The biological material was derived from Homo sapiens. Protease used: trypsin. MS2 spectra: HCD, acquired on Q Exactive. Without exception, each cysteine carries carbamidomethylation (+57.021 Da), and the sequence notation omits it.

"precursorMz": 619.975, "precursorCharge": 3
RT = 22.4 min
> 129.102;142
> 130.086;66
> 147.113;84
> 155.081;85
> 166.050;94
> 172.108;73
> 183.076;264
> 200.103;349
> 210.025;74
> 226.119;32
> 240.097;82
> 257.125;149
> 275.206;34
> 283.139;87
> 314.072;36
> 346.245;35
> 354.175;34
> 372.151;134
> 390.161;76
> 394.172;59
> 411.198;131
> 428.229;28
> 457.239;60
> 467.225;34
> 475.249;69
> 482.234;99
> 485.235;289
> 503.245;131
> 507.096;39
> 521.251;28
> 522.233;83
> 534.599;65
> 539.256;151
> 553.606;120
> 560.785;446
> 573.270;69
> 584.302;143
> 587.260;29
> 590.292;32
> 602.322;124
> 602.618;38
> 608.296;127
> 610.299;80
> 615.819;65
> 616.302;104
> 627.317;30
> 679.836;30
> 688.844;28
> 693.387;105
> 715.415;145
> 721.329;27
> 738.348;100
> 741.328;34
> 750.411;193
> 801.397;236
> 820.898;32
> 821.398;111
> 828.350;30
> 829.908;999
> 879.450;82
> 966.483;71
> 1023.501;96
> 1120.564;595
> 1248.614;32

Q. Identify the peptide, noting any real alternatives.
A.
- AQGPQQQPGSEGPSYAKK - 99%

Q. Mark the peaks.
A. {"147.113": "y1", "275.206": "y2", "346.245": "y3", "693.387": "y6", "750.411": "y7", "879.450": "y8", "966.483": "y9", "1023.501": "y10", "1120.564": "y11", "560.785": "y11²⁺", "1248.614": "y12", "688.844": "y13²⁺", "801.397": "y15²⁺", "534.599": "y15³⁺", "829.908": "y16²⁺", "553.606": "y16³⁺", "200.103": "b2", "257.125": "b3", "354.175": "b4", "482.234": "b5", "610.299": "b6", "738.348": "b7", "129.102": "y1-H2O", "130.086": "y1-NH3", "503.245": "y10-H2O²⁺", "615.819": "y12-H2O²⁺", "616.302": "y12-NH3²⁺", "679.836": "y13-H2O²⁺", "820.898": "y16-H2O²⁺", "821.398": "y16-NH3²⁺", "183.076": "b2-NH3", "240.097": "b3-NH3", "721.329": "b7-NH3", "172.108": "a2", "155.081": "int GP", "226.119": "int PQ", "283.139": "int QGP", "411.198": "int QGPQ"}